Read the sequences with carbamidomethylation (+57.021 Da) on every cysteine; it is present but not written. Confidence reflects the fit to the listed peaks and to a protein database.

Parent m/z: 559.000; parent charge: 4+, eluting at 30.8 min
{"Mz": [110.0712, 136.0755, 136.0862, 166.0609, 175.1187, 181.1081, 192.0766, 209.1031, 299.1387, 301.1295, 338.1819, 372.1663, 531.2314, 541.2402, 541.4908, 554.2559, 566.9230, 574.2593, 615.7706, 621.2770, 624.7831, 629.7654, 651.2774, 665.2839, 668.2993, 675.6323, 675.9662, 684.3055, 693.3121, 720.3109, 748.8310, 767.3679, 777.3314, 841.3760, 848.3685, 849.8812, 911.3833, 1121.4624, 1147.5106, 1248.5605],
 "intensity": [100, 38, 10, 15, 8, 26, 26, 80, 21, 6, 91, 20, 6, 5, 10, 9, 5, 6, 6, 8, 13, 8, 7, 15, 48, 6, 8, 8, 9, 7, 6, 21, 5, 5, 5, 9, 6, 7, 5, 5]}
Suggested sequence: AHYYGQQHTGGEHVNTDYR
Estimated probability: 99%
PTMs: none
Chemical formula: C96H133N31O32
Calculated mass: 2231.9733 Da
Matched intensity: 84%
Cleavages seen: 14 of 18
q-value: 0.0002
Species: Brassica napus
Neutral mass: 2231.971 Da
Fragment annotation: 175.1187 y1, 338.1819 y2, 554.2559 y4, 668.2993 y5, 767.3679 y6, 1147.5106 y10, 574.2593 y10++, 1248.5605 y11, 624.7831 y11++, 693.3121 y12++, 849.8812 y15++, 566.9230 y15+++, 621.2770 y16+++, 675.6323 y17+++, 541.2402 y18++++, 209.1031 b2, 372.1663 b3, 720.3109 b6, 848.3685 b7, 665.2839 b12++, 651.2774 y5-NH3, 684.3055 y12-H2O++, 748.8310 y13-NH3++, 841.3760 y15-NH3++, 181.1081 a2, 301.1295 HY internal, 110.0712 immonium H, 136.0755 immonium Y, 541.4908 y18++++ isotope, 675.9662 y17+++ isotope

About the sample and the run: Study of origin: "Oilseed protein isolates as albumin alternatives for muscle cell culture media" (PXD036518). Conditions of this sample: organism: Brassica napus; material: rapeseed protein isolate; extract: alkaline extraction, acid precipitation, soluble at pH 7.2, ultrafiltration 3 kDa. The proteins were cleaved with trypsin. For these measurements the instrument was Orbitrap Exploris 480 and fragmentation was done by HCD.